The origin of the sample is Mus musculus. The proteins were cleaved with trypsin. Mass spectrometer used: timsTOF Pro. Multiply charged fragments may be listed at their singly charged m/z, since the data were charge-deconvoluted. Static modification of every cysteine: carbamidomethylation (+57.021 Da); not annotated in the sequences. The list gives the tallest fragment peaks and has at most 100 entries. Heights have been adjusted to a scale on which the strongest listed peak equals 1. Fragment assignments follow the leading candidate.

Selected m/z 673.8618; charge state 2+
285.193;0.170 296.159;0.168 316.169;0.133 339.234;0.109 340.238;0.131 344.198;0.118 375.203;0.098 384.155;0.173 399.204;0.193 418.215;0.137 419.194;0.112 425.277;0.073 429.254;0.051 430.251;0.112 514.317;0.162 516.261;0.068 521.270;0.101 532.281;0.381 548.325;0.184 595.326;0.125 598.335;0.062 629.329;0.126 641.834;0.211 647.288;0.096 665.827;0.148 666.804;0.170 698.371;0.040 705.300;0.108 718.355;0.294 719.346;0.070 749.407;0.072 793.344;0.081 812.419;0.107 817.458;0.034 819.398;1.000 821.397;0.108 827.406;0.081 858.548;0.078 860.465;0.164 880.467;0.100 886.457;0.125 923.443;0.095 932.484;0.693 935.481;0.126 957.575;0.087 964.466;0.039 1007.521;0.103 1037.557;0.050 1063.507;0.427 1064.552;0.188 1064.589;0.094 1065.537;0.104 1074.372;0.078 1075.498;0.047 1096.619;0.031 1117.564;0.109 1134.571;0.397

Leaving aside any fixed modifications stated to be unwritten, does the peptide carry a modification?
None to report.

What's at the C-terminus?
Residue: arginine (R).

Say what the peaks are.
y3 +DER at 419.194, y4 +L at 532.281, y5 +W at 718.355, y6 +T at 819.398, y7 +L at 932.484, y8 +M at 1063.507, y9 +A at 1134.571, internal LAM at 316.169, internal LAML at 429.254

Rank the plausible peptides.
1. VLAMLTWLDER - almost certain

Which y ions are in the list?
y3, y4, y5, y6, y7, y8 and y9.

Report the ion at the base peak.
The signal at m/z 819.398 is annotated y6: the last 6 residues (TWLDER), charge 1+.

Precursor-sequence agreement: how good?
A theoretical m/z of 673.8605 puts the error at +2.0 ppm.